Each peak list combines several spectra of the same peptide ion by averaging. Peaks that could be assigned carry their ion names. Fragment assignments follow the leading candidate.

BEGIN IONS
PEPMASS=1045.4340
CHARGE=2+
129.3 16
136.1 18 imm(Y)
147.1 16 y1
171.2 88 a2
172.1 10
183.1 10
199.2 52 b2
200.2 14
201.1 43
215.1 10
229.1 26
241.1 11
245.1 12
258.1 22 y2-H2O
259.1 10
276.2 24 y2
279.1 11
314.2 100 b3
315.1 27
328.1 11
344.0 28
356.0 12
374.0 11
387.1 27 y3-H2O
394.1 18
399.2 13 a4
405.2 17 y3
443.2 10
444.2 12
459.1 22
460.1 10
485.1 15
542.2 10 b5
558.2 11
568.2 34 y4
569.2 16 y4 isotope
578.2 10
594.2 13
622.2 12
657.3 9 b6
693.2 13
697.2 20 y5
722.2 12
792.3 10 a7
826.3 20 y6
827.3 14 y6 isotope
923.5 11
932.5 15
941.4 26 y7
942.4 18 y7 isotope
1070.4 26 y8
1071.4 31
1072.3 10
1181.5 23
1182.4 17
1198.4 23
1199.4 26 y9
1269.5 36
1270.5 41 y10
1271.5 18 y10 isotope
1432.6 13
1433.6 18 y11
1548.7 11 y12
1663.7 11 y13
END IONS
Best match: VVDLDDYAQ(deam)EDEEYEEK
Certainty: 0.99
Next best: none found
Calculated monoisotopic mass: 2088.8535 Da

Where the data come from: Organism: Zea mays. Which fragmentation method? HCD. Expect fragment mass errors of up to 0.5 m/z.